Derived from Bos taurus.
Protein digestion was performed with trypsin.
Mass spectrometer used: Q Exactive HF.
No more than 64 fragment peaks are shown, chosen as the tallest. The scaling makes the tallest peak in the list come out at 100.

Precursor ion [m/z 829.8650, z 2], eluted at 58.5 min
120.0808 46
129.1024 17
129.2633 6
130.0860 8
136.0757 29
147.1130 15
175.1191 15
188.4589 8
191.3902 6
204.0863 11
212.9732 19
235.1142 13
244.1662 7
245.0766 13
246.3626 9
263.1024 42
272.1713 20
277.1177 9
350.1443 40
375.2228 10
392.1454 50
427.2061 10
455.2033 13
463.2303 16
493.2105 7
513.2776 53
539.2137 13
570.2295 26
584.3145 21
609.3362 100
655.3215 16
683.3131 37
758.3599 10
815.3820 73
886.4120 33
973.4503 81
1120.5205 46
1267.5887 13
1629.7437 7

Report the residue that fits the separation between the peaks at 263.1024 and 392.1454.
With a residue mass of 129.0426, glutamate (E) matches the gap of 129.0430.

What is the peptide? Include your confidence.
FDEFFSAGC(pam)APGSPR
Estimated confidence: high

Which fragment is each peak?
175.1191,y1
272.1713,y2
513.2776,y5
584.3145,y6
758.3599,y7
815.3820,y8
886.4120,y9
973.4503,y10
1120.5205,y11
1267.5887,y12
263.1024,b2
392.1454,b3
539.2137,b4
245.0766,DE internal
277.1177,EF internal
120.0808,imm(F)

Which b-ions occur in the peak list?
b2, b3 and b4.

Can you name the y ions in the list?
y1, y2, y5, y6, y7, y8, y9, y10, y11 and y12.

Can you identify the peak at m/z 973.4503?
The ion at m/z 973.4503 is y10, corresponding to the last 10 residues (SAGCAPGSPR), charge 1+.